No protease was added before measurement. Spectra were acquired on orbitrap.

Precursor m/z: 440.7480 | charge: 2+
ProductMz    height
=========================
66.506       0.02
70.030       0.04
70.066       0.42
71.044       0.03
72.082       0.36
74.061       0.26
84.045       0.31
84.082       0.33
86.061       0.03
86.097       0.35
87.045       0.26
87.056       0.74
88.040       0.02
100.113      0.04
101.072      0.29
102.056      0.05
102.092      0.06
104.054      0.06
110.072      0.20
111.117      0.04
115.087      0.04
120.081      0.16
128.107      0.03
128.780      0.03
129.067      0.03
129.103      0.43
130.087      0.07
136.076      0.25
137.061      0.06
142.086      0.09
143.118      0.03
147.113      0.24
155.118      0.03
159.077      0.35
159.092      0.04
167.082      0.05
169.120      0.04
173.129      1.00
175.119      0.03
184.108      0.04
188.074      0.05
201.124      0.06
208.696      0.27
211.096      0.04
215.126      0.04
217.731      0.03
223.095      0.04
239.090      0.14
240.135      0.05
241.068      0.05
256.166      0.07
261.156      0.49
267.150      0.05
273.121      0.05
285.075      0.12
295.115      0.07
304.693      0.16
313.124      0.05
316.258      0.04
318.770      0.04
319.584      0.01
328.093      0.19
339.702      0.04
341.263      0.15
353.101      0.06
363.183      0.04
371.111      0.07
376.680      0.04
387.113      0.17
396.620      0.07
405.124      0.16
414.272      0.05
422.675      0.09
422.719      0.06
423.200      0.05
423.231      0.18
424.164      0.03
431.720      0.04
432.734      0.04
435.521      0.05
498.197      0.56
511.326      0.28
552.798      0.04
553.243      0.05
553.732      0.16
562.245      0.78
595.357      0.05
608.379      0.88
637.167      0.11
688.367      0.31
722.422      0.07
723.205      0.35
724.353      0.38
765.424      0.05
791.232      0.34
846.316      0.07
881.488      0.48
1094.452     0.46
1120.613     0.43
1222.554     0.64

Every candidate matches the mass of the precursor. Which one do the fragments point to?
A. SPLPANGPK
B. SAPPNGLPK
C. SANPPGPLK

Answer: C

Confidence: 99%
Fragment ions: 70.066 (imm(P)), 84.082 (imm(K-17)), 86.097 (imm(L/I)), 87.056 (imm(N)), 129.103 (y(1)-18), 130.087 (y(1)-17), 147.113 (y(1)), 159.077 (b(2)), 256.166 (y(5)^2), 273.121 (b(3)), 304.693 (y(6)^2), 414.272 (y(4)), 511.326 (y(5)), 608.379 (y(6)), 722.422 (y(7))